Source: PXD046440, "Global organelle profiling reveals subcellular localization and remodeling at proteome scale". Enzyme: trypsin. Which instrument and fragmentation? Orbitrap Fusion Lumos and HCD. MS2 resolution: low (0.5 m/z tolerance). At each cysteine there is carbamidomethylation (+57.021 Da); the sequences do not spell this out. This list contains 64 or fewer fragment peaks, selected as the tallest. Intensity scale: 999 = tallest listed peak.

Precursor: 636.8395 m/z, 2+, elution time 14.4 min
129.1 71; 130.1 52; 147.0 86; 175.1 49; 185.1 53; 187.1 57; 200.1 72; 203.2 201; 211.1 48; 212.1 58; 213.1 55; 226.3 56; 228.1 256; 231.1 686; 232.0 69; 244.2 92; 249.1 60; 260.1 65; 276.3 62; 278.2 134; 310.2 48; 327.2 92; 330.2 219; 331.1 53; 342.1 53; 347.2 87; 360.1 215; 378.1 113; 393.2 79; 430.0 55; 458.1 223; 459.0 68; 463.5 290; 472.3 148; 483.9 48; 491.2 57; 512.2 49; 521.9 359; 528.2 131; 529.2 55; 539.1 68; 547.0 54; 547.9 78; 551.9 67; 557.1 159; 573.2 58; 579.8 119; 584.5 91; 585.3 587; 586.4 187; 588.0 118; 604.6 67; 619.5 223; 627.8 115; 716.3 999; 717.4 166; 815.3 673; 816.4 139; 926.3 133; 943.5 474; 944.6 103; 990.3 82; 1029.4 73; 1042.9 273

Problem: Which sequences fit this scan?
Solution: TEVQVMGGARPK (0.99)

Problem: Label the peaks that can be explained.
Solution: 716.3 -> y7 | 231.1 -> b2 | 815.3 -> y8 | 585.3 -> y6 | 943.5 -> y9 | 521.9 -> y10^2 | 458.1 -> b4 | 330.2 -> b3 | 203.2 -> a2 | 717.4 -> y7 isotope | 557.1 -> b5 | 472.3 -> y9^2 | 816.4 -> y8 isotope | 528.2 -> y5 | 627.8 -> parent-18^2 | 944.6 -> y9 isotope | 244.2 -> y2 | 147.0 -> y1 | 1029.4 -> b10 | 129.1 -> y1-18 | 459.0 -> b4 isotope

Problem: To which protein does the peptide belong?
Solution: G-protein coupled receptor-associated sorting protein 2 (GPRASP2, Q96D09, Homo sapiens), residues 76 to 87.

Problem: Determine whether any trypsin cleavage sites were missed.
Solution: None present.

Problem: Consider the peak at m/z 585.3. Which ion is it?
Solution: m/z 585.3, ion y6, the last 6 residues (GGARPK), charge 1+.

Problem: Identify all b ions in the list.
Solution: b2, b3, b4, b5 and b10.